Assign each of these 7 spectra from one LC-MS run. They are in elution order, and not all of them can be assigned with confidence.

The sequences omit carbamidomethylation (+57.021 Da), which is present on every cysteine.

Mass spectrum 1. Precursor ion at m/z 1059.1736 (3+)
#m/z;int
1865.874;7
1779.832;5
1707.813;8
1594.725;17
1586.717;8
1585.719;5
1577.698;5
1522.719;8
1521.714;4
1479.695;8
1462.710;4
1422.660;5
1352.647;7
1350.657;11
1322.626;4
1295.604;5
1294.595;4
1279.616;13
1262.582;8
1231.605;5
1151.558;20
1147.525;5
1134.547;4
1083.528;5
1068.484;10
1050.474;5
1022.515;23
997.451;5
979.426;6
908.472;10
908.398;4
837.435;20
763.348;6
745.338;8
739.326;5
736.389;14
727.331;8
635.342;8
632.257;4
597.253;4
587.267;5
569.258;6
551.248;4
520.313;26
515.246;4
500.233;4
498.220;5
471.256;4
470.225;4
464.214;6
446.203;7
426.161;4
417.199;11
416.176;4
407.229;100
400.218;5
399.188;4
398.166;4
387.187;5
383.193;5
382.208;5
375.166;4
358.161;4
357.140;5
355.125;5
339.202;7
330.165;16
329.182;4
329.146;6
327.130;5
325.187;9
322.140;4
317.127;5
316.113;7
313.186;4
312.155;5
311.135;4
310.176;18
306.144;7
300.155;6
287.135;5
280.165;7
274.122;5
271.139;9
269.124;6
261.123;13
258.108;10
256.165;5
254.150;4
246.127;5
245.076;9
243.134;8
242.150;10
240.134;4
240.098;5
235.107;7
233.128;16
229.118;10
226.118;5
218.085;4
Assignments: y2 +YK = 310.176 | y3 +P = 407.229 | y4 +L = 520.313 | y5 +D = 635.342 | y6 +T = 736.389 | y7 +T = 837.435 | y8 +A = 908.472 | y9 +N = 1022.515 | y10 +E = 1151.558 | y11 +Q = 1279.616 | y12 +A = 1350.657 | y13 +E = 1479.695 | y14 +D = 1594.725 | y15 +L = 1707.813 | y17 +SA = 1865.874 | b3 +SEI = 330.165 | b4 +S = 417.199 | b8 = 763.348 | b10 +YA = 997.451 | b11 +A = 1068.484 | y11-NH3 = 1262.582 | y14-NH3 = 1577.698 | b3-H2O = 312.155 | b4-H2O = 399.188 | b6-H2O = 587.267 | b8-H2O = 745.338 | b9-H2O = 908.398 | b11-H2O = 1050.474 | internal LD = 229.118 | internal PY-CO = 233.128 | internal AY = 235.107 | internal QE-H2O = 240.098 | internal IQ = 242.150 | internal EI = 243.134 | internal DE = 245.076 | internal AAI = 256.165 | internal QE = 258.108 | internal PY = 261.123 | internal QSA-H2O = 269.124 | internal QSA = 287.135 | internal ALD = 300.155 | internal AYA = 306.144 | internal EAQ-H2O = 311.135 | internal AIQ = 313.186 | internal DEA = 316.113 | internal SAY = 322.140 | internal EAQ = 329.146 | internal IQS = 329.182 | internal LDE = 358.161 | internal SALD = 387.187 | internal AIQS = 400.218 | internal ENAT = 416.176
Best hit: SEISSTSAYAAIQSALDEAQENATTDLPYK isolated at M+1 (probable, 95%)
Elemental formula: C135H212N34O54; Intensity explained: 69%; Bond coverage: 20 of 29

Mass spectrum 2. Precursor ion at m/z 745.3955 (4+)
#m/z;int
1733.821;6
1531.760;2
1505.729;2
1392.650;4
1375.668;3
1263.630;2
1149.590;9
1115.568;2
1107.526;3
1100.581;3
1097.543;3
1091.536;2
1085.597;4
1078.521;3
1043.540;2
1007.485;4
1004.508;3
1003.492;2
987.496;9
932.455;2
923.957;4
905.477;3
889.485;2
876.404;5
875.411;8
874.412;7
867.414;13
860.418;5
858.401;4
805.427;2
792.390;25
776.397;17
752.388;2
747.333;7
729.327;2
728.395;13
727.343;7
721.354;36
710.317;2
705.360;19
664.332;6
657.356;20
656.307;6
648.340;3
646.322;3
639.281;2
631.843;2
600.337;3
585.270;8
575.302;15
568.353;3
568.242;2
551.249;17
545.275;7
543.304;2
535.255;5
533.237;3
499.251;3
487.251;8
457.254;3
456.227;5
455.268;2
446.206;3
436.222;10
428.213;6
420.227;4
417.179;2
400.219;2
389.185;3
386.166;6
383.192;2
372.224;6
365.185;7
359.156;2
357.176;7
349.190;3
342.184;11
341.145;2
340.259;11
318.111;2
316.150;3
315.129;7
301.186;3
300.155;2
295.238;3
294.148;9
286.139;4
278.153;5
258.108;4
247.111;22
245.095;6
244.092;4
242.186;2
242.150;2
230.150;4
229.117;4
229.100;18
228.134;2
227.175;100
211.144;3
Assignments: y2 +M[Oxidation]K = 294.148 | y3 +A = 365.185 | y4 +A = 436.222 | y5 +D = 551.249 | y6 +I = 664.332 | y7 +G = 721.354 | y8 +A = 792.390 | y9 +I = 905.477 | y11 +SD = 1107.526 | y13 +GV = 1263.630 | b2 +IL = 227.175 | b3 +I = 340.259 | b5 +PM = 568.353 | y2-CH4SO = 230.150 | y3-CH4SO = 301.186 | y4-CH4SO = 372.224 | y5-CH4SO = 487.251 | y5-H2O = 533.237 | y6-CH4SO = 600.337 | y6-H2O = 646.322 | y7-CH4SO = 657.356 | y8-CH4SO = 728.395 | y11-CH4SO = 1043.540 | internal IAG = 242.150 | internal DAA = 258.108 | internal EGV = 286.139 | internal DIA = 300.155 | internal NEA = 315.129 | internal SDI = 316.150 | internal MEG = 318.111 | internal IPM = 342.184 | internal INE = 357.176 | internal GVSD = 359.156 | internal NEAA = 386.166 | internal KME = 389.185 | internal MEGV = 417.179 | internal INEA = 428.213 | internal KMEG = 446.206 | internal LIPM = 455.268 | internal PMIN = 456.227 | internal PMINE = 585.270 | internal PMINEA = 656.307
Best hit: ILIPMINEAAFIKMEGVSDIAGIDAAM[Oxidation]K isolated at M+1 (probable, 95%)
Elemental formula: C132H221N31O40S3; Intensity explained: 57%; Bond coverage: 13 of 27

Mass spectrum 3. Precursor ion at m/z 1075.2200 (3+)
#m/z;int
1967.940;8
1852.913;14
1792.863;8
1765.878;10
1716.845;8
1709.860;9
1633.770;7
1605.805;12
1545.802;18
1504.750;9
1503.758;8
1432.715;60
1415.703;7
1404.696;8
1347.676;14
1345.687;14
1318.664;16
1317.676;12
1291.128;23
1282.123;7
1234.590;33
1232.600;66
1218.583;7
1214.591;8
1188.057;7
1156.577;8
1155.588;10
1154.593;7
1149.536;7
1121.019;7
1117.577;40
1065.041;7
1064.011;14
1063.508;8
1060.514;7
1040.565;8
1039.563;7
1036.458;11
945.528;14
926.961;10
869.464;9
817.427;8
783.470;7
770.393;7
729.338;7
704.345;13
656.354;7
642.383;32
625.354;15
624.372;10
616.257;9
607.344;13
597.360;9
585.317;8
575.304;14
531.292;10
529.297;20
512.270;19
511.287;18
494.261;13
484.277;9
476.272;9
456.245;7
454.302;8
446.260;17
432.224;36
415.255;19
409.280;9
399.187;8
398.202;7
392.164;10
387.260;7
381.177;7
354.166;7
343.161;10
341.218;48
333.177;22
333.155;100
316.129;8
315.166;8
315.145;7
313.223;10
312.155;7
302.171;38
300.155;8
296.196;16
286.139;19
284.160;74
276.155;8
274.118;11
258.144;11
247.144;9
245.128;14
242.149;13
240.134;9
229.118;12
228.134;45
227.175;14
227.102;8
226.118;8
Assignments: y2 +EK = 276.155 | y3 +G = 333.177 | y4 +L = 446.260 | y5 +E = 575.304 | y6 +E = 704.345 | y7 +L = 817.427 | y8 +K = 945.528 | y10 +GD = 1117.577 | y11 +N[Deamidated] = 1232.600 | y12 +I = 1345.687 | y13 +S = 1432.715 | y14 +I = 1545.802 | y16 +GY = 1765.878 | y17 +S = 1852.913 | y17++ = 926.961 | y18 +D = 1967.940 | y20++ +SA = 1063.508 | y21++ +D = 1121.019 | y24++ +GGI = 1234.590 | y25++ +I = 1291.128 | y26++ +I = 1347.676 | y27++ +N = 1404.696 | b3 +STL = 302.171 | b4 +L = 415.255 | b5 +N = 529.297 | b6 +I = 642.383 | y2-H2O = 258.144 | y3-H2O = 315.166 | y11-H2O = 1214.591 | y13-NH3 = 1415.703 | y25-H2O++ = 1282.123 | b3-H2O = 284.160 | b5-H2O = 511.287 | b5-NH3 = 512.270 | b6-H2O = 624.372 | b6-NH3 = 625.354 | a4 = 387.260 | internal LL = 227.175 | internal LN = 228.134 | internal ID = 229.118 | internal GID = 286.139 | internal ELG = 300.155 | internal LLN = 341.218 | internal GGID = 343.161 | internal LLNI = 454.302 | y20++ 13C = 1064.011
Best hit: STLLNIIGGIDSADSGYISIN[Deamidated]GDKLEELGEK isolated at M+1 (probable, 90%)
Elemental formula: C139H228N34O53; Intensity explained: 60%; Bond coverage: 22 of 30; Protein: ABC transporter, ATP-binding protein (bceA, C7GAL2)

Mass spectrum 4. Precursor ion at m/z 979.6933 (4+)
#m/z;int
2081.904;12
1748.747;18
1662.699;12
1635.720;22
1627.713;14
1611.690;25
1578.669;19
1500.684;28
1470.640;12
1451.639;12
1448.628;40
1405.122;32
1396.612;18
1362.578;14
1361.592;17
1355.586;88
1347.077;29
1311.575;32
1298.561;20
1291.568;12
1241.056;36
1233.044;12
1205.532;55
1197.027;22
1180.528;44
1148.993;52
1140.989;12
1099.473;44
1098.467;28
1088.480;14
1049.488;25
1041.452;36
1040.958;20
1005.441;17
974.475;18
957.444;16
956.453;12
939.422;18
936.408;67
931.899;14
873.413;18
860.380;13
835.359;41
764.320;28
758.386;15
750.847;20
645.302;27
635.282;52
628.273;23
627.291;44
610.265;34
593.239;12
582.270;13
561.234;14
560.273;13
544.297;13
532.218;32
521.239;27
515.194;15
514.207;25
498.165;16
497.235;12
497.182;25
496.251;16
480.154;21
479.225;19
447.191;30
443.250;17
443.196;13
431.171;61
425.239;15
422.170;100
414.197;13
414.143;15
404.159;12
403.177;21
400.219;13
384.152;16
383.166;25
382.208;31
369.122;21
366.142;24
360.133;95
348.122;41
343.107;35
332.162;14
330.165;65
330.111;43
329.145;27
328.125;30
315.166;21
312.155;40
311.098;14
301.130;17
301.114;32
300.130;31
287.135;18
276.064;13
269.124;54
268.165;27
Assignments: y3 +CDK = 422.170 | y4 +V = 521.239 | y5 +N = 635.282 | y6 +E = 764.320 | y7 +A = 835.359 | y8 +T = 936.408 | y9 +I = 1049.488 | y10 +M = 1180.528 | y11 +M = 1311.575 | y12 +H = 1448.628 | y13 +Y = 1611.690 | y14 +H = 1748.747 | y15++ +N = 931.899 | y16++ +F = 1005.441 | y17++ +A = 1040.958 | y18++ +D = 1098.467 | y19++ +T = 1148.993 | y20++ +L = 1205.532 | y21++ +A = 1241.056 | y22++ +D = 1298.561 | y23++ +N = 1355.586 | y24++ +V = 1405.122 | y25++ +M = 1470.640 | y27++ +DT = 1578.669 | b3 +MNN = 360.133 | b4 +A = 431.171 | b5 +T = 532.218 | b6 +I = 645.302 | b7 +I = 758.386 | b8 +D = 873.413 | y3-H2O = 404.159 | y20-NH3++ = 1197.027 | y23-NH3++ = 1347.077 | y24-NH3++ = 1396.612 | b3-NH3 = 343.107 | b4-NH3 = 414.143 | b5-H2O = 514.207 | b5-NH3 = 515.194 | b6-H2O = 627.291 | b6-NH3 = 628.273 | b9-H2O = 956.453 | b10-NH3 = 1088.480 | a4 = 403.177 | internal NAT-H2O = 269.124 | internal CD = 276.064 | internal NAT = 287.135 | internal NNA = 300.130 | internal NDA = 301.114 | internal HY = 301.130 | internal IDT-H2O = 312.155 | internal VND = 329.145 | internal DTM-H2O = 330.111 | internal IDT = 330.165 | internal TMV = 332.162 | internal DTM = 348.122 | internal NATI = 400.219 | internal NDAL = 414.197 | internal TIID = 443.250 | internal DTMV = 447.191 | y17++ 13C = 1041.452
Best hit: MNNATIIDTMVNDALTDAFNHYHMMITAENVCDK isolated at M+2 (secure, 99%)
Elemental formula: C164H257N45O56S5; Intensity explained: 72%; Bond coverage: 29 of 33

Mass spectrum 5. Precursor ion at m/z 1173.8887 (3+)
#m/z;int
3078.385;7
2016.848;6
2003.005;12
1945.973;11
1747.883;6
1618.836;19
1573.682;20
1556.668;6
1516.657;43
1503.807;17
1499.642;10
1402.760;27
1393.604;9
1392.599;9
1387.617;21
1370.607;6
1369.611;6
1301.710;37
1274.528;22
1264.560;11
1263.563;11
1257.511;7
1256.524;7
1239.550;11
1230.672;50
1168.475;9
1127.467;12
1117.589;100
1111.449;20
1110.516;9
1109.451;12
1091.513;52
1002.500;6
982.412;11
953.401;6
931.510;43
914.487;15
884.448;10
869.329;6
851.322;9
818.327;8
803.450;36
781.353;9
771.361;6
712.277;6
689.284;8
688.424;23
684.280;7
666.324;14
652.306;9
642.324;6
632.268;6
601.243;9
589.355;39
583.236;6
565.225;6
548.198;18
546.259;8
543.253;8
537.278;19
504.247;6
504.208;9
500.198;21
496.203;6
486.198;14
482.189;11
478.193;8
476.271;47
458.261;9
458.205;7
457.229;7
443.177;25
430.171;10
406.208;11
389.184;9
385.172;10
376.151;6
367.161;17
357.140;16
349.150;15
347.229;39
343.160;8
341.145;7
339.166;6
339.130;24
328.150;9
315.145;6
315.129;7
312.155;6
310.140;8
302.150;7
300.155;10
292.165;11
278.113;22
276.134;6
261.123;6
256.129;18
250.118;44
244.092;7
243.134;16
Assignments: y3 +LSK = 347.229 | y4 +E = 476.271 | y5 +L = 589.355 | y6 +V = 688.424 | y7 +D = 803.450 | y8 +Q = 931.510 | y9 +W = 1117.589 | y10 +L = 1230.672 | y11 +A = 1301.710 | y12 +T = 1402.760 | y13 +T = 1503.807 | y14 +D = 1618.836 | y15 +E = 1747.883 | y17 +PT = 1945.973 | y18 +G = 2003.005 | b2 +NY = 278.113 | b3 +K = 406.208 | b5 +PY = 666.324 | b6 +D = 781.353 | b8 +GD = 953.401 | b10 +SS = 1127.467 | b11 +F = 1274.528 | b12 +L = 1387.617 | b13 +E = 1516.657 | b14 +G = 1573.682 | y4-H2O = 458.261 | y8-NH3 = 914.487 | b3-NH3 = 389.184 | b10-H2O = 1109.451 | b11-H2O = 1256.524 | b11-NH3 = 1257.511 | b12-H2O = 1369.611 | b13-NH3 = 1499.642 | a2 = 250.118 | internal LE = 243.134 | internal QD = 244.092 | internal GPT = 256.129 | internal PY = 261.123 | internal YK = 292.165 | internal LEG = 300.155 | internal PTE-H2O = 310.140 | internal WQ = 315.145 | internal PTE = 328.150 | internal QDV = 343.160 | internal PYD = 376.151 | internal EGPT = 385.172 | internal WQD = 430.171 | internal PTED = 443.177 | internal DVLE = 457.229 | internal KPYD = 504.247 | internal LWQD = 543.253 | internal PYDGD = 548.198 | b12-H2O 13C = 1370.607
Best hit: NYKPYDGDSSFLEGPTEDTTALWQDVLELSK isolated at M+1 (secure, 99%)
Elemental formula: C157H232N36O56; Intensity explained: 67%; Bond coverage: 23 of 30; Protein: Formate acetyltransferase (pflB, C7G8N9)

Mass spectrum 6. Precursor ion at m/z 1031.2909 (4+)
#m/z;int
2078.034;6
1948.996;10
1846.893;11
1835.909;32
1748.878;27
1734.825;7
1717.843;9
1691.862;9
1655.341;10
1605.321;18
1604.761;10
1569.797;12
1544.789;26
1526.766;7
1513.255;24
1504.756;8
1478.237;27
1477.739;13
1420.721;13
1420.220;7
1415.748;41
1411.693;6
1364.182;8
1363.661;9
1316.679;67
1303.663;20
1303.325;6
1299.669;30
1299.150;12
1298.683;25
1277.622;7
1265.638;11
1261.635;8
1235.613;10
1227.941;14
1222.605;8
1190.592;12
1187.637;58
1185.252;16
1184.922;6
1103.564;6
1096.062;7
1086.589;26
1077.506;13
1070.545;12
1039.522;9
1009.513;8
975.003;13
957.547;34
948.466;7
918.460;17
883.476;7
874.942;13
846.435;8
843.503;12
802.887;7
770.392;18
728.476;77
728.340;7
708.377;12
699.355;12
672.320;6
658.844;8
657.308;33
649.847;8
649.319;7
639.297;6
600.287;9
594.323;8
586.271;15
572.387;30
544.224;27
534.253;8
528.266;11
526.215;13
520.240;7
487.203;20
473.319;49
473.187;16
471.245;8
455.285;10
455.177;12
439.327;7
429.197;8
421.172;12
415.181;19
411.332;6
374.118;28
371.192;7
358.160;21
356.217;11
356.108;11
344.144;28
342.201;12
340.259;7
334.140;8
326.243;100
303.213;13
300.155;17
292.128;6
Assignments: y2 +KR = 303.213 | y4 +GL = 473.319 | y5 +V = 572.387 | y7 +GV = 728.476 | y8 +D = 843.503 | y9 +N = 957.547 | y10 +E = 1086.589 | y11 +T = 1187.637 | y11++ = 594.323 | y12 +E = 1316.679 | y12++ = 658.844 | y13 +V = 1415.748 | y13++ = 708.377 | y14 +E = 1544.789 | y15 +F = 1691.862 | y15++ = 846.435 | y16 +G = 1748.878 | y16++ = 874.942 | y17 +S = 1835.909 | y17++ = 918.460 | y18 +L = 1948.996 | y18++ = 975.003 | y19 +E = 2078.034 | y19++ = 1039.522 | y20++ +L = 1096.062 | y23++ +KDY = 1299.150 | y25++ +LE = 1420.220 | y26++ +D = 1477.739 | y27++ +A = 1513.255 | y28++ +I = 1569.797 | y29++ +A = 1605.321 | y29+++ = 1070.545 | y30+++ +V = 1103.564 | y32+++ +DE = 1184.922 | y33+++ +E = 1227.941 | y34+++ +I = 1265.638 | y35+++ +I = 1303.325 | b3 +VLI = 326.243 | b4 +I = 439.327 | y14-H2O = 1526.766 | a4 = 411.332 | internal SGF = 292.128 | internal EVA = 300.155 | internal GFE = 334.140 | internal LII = 340.259 | internal DEV = 344.144 | internal EDE-H2O = 356.108 | internal IIE = 356.217 | internal IED = 358.160 | internal AIAD = 371.192 | internal EDE = 374.118 | internal DEVA = 415.181 | internal SGFE = 421.172 | internal ADLE = 429.197 | internal IIED = 471.245 | internal EDEV = 473.187 | internal IEDE = 487.203 | y32+++ 13C = 1185.252 | y35+++ 13C = 1303.663 | y25++ 13C = 1420.721 | y26++ 13C = 1478.237
Best hit: VLIIEDEVAIADLEKDYLELSGFEVETENDGVVGLKR isolated at M+2 (secure, 99%)
Elemental formula: C183H295N43O64; Intensity explained: 73%; Bond coverage: 28 of 36; Protein: Stage 0 sporulation protein A homolog (srrA_7, C7G8E1)

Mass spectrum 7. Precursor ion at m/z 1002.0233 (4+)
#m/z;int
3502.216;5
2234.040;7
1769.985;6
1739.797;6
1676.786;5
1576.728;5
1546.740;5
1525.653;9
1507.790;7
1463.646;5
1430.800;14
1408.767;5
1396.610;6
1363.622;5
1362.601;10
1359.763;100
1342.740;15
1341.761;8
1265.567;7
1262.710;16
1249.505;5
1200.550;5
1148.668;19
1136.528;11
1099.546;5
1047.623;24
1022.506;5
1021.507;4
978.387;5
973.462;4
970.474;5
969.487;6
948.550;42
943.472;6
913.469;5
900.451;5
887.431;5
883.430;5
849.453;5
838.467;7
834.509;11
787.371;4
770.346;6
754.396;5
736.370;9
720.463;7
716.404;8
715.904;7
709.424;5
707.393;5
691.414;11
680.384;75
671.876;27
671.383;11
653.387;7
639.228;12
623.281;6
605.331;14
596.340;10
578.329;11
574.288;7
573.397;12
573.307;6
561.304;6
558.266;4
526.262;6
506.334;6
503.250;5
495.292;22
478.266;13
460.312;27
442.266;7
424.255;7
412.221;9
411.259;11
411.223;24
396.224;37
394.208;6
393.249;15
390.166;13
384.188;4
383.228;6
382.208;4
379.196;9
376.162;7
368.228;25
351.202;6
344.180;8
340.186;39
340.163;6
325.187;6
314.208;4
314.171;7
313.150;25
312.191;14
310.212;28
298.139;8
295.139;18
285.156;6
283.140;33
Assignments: y4 = 460.312 | y5 +I = 573.397 | y6 +F = 720.463 | y7 +N = 834.509 | y8 +N = 948.550 | y9 +V = 1047.623 | y10 +T = 1148.668 | y11 +N = 1262.710 | y12 +P = 1359.763 | y12++ = 680.384 | y13 +A = 1430.800 | y13++ = 715.904 | y16 +PEI = 1769.985 | b3 +ANP = 283.140 | b4 +I = 396.224 | b5 +V = 495.292 | b6 +T = 596.340 | b7 +I = 709.424 | b8 +E = 838.467 | y12-H2O = 1341.761 | y12-NH3 = 1342.740 | y12-H2O++ = 671.383 | y12-NH3++ = 671.876 | y13-NH3++ = 707.393 | b4-NH3 = 379.196 | b5-NH3 = 478.266 | b6-H2O = 578.329 | b7-H2O = 691.414 | a4 = 368.228 | internal PNT-H2O = 295.139 | internal PIV = 310.212 | internal PNT = 313.150 | internal AEL = 314.171 | internal IVT = 314.208 | internal NPI = 325.187 | internal PEI = 340.186 | internal TIE = 344.180 | internal NNF = 376.162 | internal APNT = 384.188 | internal YPE = 390.166 | internal PEIA = 411.223 | internal PIVT = 411.259 | internal PNTV = 412.221 | internal NPIV = 424.255 | internal KAEL = 442.266 | internal ELYP = 503.250 | internal PNTVN = 526.262 | internal PIVTIE = 653.387 | y13++ 13C = 716.404
Best hit: ANPIVTIEMEN[Deamidated]GDIMKAELYPEIAPNTVNNFISLIK isolated at M+2 (favoured, 65%); or ANPIVTIEMENGDIMKAELYPEIAPNTVNNFISLIK isolated at M+3 (outside chance, 25%)
Protein: Peptidyl-prolyl cis-trans isomerase (ppiB, C7G6M5)

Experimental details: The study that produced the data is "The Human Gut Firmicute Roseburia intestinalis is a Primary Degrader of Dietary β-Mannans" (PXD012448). The specimen is from Roseburia intestinalis L1-82. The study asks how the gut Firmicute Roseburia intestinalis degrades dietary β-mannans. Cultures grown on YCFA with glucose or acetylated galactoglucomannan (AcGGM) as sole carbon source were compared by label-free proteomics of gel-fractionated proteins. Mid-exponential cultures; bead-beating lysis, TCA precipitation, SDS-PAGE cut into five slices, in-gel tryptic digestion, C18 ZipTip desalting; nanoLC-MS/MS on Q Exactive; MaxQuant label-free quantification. Conditions of this sample: strain: L1-82; genome: PRJNA30005; medium: YCFA with 0.5% glucose; time: mid-exponential phase. Proteolysis was carried out with trypsin. MS/MS on Q Exactive, fragmentation by HCD.